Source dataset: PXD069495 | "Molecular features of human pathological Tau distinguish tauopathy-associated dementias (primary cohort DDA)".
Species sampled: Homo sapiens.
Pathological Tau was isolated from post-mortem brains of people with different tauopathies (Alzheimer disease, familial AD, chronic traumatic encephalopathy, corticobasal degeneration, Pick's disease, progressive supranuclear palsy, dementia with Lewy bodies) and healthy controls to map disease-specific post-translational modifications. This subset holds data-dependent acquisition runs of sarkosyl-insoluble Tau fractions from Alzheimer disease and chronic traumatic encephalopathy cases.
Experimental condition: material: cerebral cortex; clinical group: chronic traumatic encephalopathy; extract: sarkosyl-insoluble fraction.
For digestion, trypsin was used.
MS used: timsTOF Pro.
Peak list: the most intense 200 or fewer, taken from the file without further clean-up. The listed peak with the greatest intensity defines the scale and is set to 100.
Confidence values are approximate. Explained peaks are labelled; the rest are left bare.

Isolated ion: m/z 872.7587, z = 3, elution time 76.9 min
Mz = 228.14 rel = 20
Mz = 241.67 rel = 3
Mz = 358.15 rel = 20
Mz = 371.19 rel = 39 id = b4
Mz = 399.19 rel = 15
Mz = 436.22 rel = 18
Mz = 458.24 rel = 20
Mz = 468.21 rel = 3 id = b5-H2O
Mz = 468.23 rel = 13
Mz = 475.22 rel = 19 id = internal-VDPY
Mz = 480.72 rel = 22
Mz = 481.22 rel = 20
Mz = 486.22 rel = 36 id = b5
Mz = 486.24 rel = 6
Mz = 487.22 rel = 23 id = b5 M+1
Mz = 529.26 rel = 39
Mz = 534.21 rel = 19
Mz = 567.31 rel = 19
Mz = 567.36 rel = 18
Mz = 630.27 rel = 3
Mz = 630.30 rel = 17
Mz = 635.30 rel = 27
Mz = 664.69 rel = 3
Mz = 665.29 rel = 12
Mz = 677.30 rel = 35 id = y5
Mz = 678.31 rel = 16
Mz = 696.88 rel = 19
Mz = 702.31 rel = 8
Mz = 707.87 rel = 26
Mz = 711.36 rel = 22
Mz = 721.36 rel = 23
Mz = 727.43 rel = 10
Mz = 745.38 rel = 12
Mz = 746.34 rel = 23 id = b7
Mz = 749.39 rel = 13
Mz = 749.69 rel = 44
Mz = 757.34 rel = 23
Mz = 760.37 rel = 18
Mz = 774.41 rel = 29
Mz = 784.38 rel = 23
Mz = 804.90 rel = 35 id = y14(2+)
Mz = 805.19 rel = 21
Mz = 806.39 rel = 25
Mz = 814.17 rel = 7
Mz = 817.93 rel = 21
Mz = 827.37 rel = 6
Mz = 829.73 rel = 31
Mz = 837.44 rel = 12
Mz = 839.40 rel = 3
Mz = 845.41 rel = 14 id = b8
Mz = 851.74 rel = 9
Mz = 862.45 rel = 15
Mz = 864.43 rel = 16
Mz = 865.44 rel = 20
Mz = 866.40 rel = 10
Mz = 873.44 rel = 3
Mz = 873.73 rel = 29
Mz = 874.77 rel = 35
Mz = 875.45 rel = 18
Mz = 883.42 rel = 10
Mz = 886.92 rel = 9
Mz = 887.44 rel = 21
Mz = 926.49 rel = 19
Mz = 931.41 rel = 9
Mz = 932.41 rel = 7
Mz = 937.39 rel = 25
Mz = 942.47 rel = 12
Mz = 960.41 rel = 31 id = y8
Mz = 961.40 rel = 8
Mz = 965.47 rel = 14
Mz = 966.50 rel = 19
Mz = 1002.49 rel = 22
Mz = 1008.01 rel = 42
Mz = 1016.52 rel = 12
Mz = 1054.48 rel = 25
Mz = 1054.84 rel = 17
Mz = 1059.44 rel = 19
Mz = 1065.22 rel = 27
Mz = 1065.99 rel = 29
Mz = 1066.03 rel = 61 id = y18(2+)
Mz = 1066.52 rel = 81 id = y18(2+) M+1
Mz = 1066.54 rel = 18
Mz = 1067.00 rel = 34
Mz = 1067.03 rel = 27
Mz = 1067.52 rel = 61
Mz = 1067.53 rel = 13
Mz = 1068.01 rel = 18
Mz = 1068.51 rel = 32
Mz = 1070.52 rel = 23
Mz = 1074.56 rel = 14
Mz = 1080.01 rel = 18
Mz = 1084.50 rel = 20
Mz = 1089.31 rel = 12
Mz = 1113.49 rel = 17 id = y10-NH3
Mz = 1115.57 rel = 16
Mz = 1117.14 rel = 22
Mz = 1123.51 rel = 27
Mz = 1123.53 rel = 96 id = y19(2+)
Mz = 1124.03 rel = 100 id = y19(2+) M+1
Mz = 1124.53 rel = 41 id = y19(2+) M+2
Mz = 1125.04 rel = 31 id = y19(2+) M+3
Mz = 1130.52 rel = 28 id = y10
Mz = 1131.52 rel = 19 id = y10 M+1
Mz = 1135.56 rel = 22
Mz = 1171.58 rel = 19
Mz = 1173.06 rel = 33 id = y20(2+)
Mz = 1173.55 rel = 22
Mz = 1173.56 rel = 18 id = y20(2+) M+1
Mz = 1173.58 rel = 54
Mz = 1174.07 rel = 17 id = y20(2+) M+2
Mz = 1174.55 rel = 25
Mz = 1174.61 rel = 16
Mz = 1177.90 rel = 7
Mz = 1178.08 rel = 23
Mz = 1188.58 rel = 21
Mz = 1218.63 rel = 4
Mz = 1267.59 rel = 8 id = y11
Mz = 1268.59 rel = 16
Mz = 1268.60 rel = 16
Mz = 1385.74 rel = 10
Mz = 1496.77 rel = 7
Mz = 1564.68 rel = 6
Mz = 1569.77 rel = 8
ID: GDVVDPYVYVEIHGIPADC(+71.04)AEQR (90%)
PTMs: propionamide on C19
Chemical formula: C115H174N30O38S
Calculated mass: 2615.2326 Da
Intensity explained: 30%
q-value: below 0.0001
Protein's organism: Homo sapiens
Stretches of unproven order: G1-V3, P6-Y7, V10-I12, G14-I15, P16-D18, C19-R23